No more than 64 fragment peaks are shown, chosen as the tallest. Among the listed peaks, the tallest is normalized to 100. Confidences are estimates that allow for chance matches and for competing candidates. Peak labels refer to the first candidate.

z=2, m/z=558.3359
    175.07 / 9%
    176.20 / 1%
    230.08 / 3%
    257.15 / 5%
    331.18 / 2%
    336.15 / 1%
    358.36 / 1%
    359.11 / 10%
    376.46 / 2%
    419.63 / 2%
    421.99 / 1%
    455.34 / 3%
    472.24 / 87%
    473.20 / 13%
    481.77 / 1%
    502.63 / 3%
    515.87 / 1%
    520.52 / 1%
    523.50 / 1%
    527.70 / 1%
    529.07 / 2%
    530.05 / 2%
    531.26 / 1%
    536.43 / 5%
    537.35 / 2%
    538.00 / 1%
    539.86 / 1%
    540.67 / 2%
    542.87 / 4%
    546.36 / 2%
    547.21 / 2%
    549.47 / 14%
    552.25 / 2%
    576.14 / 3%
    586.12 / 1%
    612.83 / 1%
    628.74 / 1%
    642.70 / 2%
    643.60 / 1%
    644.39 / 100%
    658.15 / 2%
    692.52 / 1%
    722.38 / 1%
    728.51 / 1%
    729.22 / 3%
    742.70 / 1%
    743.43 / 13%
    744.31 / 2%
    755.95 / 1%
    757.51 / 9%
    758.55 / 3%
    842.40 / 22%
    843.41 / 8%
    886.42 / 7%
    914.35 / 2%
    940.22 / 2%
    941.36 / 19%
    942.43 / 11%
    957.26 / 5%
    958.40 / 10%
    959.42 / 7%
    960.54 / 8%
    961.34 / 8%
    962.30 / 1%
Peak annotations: 175.07 y1+ | 257.15 y2-NH3+ | 331.18 a1+ | 359.11 b1+ | 472.24 y4+ or b2+ | 529.07 b3+ | 549.47 precursor-H2O++ | 644.39 y6+ | 743.43 b5+ | 744.31 b5+ isotope | 757.51 y7+ | 758.55 y7+ isotope | 842.40 b6+ | 843.41 b6+ isotope | 941.36 b7+ | 942.43 b7+ isotope
Peptide call: (tmt)-ELGDVVVR, almost certain, 99%
PTMs: a TMT 6/10/11-plex tag on the N-terminus; Chemical formula: C46[13C]4H87N12[15N]O15; Theoretical neutral mass: 1114.6549 Da; Precursor mass error: +2.1 ppm; Share of listed intensity explained: 71%; Cleavages seen: 6 of 7; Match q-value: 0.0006; Order not shown by the fragments: D4-V5

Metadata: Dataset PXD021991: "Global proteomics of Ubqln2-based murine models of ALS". Species listed for the study: Homo sapiens and Mus musculus. Recorded for this sample: material: hippocampus; tmt channels: Ubqln2 knockout and wild type littermates mixed; method: TMT10-plex SPS-MS3, Orbitrap Fusion; fraction: 11. Proteins were cut into peptides with trypsin. Fragmentation was carried out by CID. Low-resolution MS/MS; allow 0.5 m/z on fragment masses.